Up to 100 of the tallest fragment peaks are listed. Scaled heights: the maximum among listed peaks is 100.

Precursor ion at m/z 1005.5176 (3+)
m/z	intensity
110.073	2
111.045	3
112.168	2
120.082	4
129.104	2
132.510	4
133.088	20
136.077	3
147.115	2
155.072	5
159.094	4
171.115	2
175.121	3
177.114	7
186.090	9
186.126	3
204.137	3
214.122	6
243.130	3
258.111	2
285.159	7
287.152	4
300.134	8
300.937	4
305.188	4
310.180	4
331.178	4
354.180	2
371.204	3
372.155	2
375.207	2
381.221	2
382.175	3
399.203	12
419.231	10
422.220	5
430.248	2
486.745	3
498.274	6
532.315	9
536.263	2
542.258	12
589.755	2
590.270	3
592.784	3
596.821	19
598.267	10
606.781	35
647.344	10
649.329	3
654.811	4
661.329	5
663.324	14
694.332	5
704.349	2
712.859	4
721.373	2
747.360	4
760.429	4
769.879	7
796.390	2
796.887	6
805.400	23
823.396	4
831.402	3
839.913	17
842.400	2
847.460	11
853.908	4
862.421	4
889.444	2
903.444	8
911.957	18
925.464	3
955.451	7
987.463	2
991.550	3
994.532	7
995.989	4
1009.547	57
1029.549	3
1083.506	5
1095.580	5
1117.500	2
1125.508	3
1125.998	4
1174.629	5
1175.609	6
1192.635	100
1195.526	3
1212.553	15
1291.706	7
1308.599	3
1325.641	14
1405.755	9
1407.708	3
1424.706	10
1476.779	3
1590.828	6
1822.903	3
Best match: NGIHNASFNQEIVNANVPTFSIDLNTGK
Match confidence: 0.99
Mods: none
Chemical formula: C131H204N38O44
Error: +13.8 ppm
Cleavages seen: 23 of 27
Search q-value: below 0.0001
Observed mass: 3013.531 Da
Residues whose order the peaks leave open: N1-I3, A6-S7, F8-N9
Matched peaks: imm(H) 110.073; imm(F) 120.082; y1-H2O 129.104; y1 147.115; int(GI) 171.115; int(NA) 186.090; y2-H2O 186.126; y2 204.137; int(VN) 214.122; int(QE) 258.111; b3 285.159; int(NAN) 300.134; y3 305.188; int(NQE) 372.155; int(VNAN) 399.203; y4 419.231; b4 422.220; y5 532.315; b5 536.263; b10++ 542.258; b6-NH3 590.270; y11++ 596.821; b11-NH3++ 598.267; b11++ 606.781; y6 647.344; b12-NH3++ 654.811; int(PTFSID) 661.329; b12++ 663.324; b7 694.332; b13-NH3++ 704.349; b13++ 712.859; y7 760.429; b14++ 769.879; b15-H2O++ 796.390; b15-NH3++ 796.887; b15++ 805.400; b8-H2O 823.396; y8 847.460; b16-NH3++ 853.908; b16++ 862.421; b17-NH3++ 903.444; b17++ 911.957; b9 955.451; y9 994.532; b10 1083.506; y10 1095.580; y11-H2O 1174.629; y11-NH3 1175.609; y11 1192.635; b11-NH3 1195.526; b11 1212.553; y12 1291.706; b12 1325.641; y13 1405.755; b13 1424.706; y14 1476.779; y15 1590.828; b17 1822.903

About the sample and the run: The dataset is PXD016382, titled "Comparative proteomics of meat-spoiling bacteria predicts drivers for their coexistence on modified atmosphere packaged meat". Sample details: material: bacterial cells; medium: meat simulation medium; time: exponential growth phase. Digestion enzyme: trypsin. Peptides were fragmented with HCD and the spectra were recorded on Q Exactive HF-X.